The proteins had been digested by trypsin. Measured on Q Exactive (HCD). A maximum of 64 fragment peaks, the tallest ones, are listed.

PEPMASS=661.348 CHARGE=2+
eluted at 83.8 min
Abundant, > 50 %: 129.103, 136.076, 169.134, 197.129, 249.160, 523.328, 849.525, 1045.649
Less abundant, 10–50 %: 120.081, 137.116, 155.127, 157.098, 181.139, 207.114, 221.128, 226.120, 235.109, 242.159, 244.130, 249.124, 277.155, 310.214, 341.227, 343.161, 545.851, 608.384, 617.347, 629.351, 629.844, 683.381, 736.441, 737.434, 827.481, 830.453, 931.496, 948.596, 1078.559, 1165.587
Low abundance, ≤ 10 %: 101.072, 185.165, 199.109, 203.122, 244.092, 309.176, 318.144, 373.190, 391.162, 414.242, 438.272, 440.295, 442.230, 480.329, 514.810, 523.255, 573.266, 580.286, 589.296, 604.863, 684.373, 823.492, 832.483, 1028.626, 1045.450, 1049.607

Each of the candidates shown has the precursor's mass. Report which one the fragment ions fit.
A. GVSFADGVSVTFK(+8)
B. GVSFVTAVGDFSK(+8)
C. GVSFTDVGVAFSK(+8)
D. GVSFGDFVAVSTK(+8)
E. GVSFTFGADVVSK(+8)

E fits best. How many b and y ions does each candidate match? 6 for A, 7 for B, 8 for C, 6 for D and 11 for E.

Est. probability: 99%
Marked peaks: 120.081 (Imm-F), 129.103 (a_2), 137.116 (y_1-H2O), 155.127 (y_1), 157.098 (b_2), 226.120 (b_3-H2O), 242.159 (y_2), 244.092 (int GAD), 244.130 (b_3), 341.227 (y_3), 343.161 (int GADV), 373.190 (b_4-H2O), 391.162 (int FGAD), 440.295 (y_4), 683.381 (y_7), 830.453 (y_8), 931.496 (y_9), 1078.559 (y_10), 1165.587 (y_11)